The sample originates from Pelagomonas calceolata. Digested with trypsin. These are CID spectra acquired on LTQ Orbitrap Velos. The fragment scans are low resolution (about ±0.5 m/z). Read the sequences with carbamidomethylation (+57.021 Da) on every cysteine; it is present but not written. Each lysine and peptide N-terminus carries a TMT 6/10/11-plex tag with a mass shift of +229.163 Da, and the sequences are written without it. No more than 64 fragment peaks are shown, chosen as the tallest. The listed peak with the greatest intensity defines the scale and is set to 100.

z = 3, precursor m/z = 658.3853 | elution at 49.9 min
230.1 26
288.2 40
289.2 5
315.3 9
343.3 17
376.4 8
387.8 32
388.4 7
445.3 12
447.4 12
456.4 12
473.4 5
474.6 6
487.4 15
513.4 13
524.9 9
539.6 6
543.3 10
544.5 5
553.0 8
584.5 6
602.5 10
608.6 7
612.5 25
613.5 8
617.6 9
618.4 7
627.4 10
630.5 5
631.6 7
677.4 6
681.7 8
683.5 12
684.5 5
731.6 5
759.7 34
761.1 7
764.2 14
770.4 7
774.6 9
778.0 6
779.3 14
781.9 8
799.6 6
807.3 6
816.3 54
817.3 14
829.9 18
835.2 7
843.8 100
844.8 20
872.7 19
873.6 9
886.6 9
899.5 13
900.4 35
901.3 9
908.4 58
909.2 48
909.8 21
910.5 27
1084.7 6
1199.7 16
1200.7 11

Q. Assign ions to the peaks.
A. 288.2 = y2 | 315.3 = a1 | 343.3 = b1 | 387.8 = y4^2 | 445.3 = y5^2 | 456.4 = b2 | 513.4 = b3 | 543.3 = b9^2 | 584.5 = a4 | 602.5 = y8^2 | 612.5 = b4 | 613.5 = b4 M+1 | 681.7 = y10^2 | 683.5 = b5 | 684.5 = b5 M+1 | 759.7 = y12^2 | 774.6 = y4 | 779.3 = b11^2 | 816.3 = y13^2 | 843.8 = b12^2 | 900.4 = b13^2 | 1084.7 = b9 | 1199.7 = b10 | 1200.7 = b10 M+1

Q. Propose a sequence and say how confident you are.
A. ILGVASNAEDKEIR, probability 0.99

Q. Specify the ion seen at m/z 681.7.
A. m/z 681.7 corresponds to y10^2, i.e. the last 10 residues (ASNAEDKEIR), charge 2+.

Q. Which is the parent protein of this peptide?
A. J domain-containing protein (PECAL_3P18480, A0A8J2SJE1), residues 129 to 142 (other genes whose proteins hold it: 1).

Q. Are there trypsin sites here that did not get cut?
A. 1, namely after K11.